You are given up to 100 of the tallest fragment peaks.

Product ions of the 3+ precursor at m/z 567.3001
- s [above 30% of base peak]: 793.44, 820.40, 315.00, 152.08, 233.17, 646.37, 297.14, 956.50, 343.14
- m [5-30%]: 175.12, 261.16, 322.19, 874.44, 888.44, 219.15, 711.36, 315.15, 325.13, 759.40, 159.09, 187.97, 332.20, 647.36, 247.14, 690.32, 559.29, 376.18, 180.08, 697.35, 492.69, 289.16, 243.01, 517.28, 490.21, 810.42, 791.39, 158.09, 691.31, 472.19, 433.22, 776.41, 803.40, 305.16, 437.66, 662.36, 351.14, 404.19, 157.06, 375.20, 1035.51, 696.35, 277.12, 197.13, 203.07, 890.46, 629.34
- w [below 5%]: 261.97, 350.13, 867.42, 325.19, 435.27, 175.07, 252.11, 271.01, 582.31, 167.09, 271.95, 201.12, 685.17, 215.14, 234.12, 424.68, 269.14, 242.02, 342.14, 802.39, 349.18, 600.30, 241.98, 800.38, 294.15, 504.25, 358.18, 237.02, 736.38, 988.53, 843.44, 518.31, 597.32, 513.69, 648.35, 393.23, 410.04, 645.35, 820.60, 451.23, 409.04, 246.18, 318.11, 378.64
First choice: (+57.02)-HVVFGNVVEGMEVVK (35%); alternatively H(+57.02)VVFGNVVEGMEVVK (5%)
The doubt is over which residue is modified.
Ions assigned for the first candidate: [(246.18, "y2"), (662.36, "y6"), (791.39, "y7"), (890.46, "y8"), (294.15, "b2"), (393.23, "b3"), (597.32, "b5"), (711.36, "b6"), (810.42, "b7"), (167.09, "a1")]

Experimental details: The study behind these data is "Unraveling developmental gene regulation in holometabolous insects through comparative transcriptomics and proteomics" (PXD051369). Species sampled: Bombyx mori. The sample: material: whole animal; time: egg, freshly laid (white); stage: egg. enzyme=trypsin. Peptides were fragmented with HCD and the spectra were recorded on Orbitrap Exploris 480.